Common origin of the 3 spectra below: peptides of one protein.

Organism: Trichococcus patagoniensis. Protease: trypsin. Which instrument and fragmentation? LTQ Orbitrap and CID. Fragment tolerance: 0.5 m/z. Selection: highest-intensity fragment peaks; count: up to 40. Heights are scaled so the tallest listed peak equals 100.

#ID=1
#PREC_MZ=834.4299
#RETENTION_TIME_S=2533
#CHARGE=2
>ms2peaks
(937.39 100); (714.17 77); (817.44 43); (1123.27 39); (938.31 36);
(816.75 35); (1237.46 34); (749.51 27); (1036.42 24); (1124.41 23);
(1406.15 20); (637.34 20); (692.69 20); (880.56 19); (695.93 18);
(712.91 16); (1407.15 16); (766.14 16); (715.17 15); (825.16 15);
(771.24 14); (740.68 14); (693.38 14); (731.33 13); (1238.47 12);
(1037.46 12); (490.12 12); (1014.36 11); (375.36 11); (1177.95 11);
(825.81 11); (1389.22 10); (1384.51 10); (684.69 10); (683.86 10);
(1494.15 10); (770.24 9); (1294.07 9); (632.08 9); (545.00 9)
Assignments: y(3) +LSR = 375.36; y(4) +D = 490.12; y(5) +F = 637.34; y(6) +E = 766.14; y(7) +N = 880.56; y(8) +G = 937.39; y(9) +V = 1036.42; y(10) +S = 1123.27; y(11) +N = 1237.46; y(12) +F = 1384.51; y(12)^2 = 692.69; y(13)^2 +I = 749.51; b(5) = 545.00; b(6) +S = 632.08; b(7) +V = 731.33; y(12)-18^2 = 683.86; b(8)-18 = 770.24; b(8)-17 = 771.24; b(10)-17 = 1014.36; parent-18^2 = 825.16; y(8)+i = 938.31; y(9)+i = 1037.46; y(10)+i = 1124.41; y(11)+i = 1238.47
Peptide matches:
* GIIFNSVGNEFDLSR (confidence 0.99)

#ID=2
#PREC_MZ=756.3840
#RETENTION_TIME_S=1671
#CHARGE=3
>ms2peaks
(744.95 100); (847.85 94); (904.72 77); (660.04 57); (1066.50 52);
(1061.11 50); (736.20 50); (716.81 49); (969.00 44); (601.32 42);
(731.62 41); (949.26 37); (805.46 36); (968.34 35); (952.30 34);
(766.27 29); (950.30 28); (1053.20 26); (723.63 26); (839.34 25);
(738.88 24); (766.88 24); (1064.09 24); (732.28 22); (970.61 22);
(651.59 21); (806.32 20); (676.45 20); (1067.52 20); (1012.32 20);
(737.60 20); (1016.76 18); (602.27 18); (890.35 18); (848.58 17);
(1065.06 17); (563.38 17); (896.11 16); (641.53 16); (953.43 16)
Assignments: y(6) = 736.20; y(8) +NV = 949.26; y(10)^2 +HD = 601.32; y(12)^2 +FN = 731.62; b(8) = 952.30; b(9) +N = 1066.50; b(11)^2 +HD = 660.04; b(12)^2 +N = 716.81; b(13)^2 +V = 766.27; b(14)^2 +Y = 847.85; b(15)^2 +L = 904.72; b(16)^2 +Q = 968.34; b(18)^2 +NA = 1061.11; y(8)+i = 950.30; b(8)+i = 953.43; b(9)+i = 1067.52
Peptide matches:
* ARTAYIEFNHDNVYLQNAK (confidence 0.99)

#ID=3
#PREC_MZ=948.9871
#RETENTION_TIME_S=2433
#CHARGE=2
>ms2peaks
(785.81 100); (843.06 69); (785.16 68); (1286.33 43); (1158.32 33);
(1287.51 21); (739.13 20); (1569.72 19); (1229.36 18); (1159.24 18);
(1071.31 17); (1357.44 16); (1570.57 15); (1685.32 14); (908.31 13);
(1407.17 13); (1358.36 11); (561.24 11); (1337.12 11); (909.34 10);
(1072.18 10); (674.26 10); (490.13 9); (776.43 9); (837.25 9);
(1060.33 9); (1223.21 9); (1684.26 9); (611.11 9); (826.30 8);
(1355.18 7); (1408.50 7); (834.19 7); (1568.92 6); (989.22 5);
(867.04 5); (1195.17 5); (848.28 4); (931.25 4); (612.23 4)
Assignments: y(4) = 490.13; y(5) +A = 561.24; y(6) +L = 674.26; y(7) +Y = 837.25; y(8) +A = 908.31; y(9) +Y = 1071.31; y(10) +S = 1158.32; y(11) +A = 1229.36; y(12) +G = 1286.33; y(13) +A = 1357.44; y(15) +PD = 1569.72; y(15)^2 = 785.81; y(16)^2 +D = 843.06; b(6) = 611.11; b(8) +GA = 739.13; b(9) +S = 826.30; b(10) +Y = 989.22; b(11) +A = 1060.33; b(12) +Y = 1223.21; y(15)-18^2 = 776.43; a(12) = 1195.17; b(6)+i = 612.23; y(9)+i = 1072.18; y(10)+i = 1159.24; y(12)+i = 1287.51; y(13)+i = 1358.36; y(15)+i = 1570.57
Peptide matches:
* LVDPDAGASYAYLAETIK (confidence 0.99)

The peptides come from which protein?
Peptide/nickel transport system substrate-binding protein/oligopeptide transport system substrate-binding protein (C8U37_10839, A0A2T5IKX0).

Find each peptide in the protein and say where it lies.
LVDPDAGASYAYLAETIK (130-147), ARTAYIEFNHDNVYLQNAK (296-314), GIIFNSVGNEFDLSR (530-544).

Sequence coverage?
Residues covered: 52; residues in the protein: 549; coverage: 9%.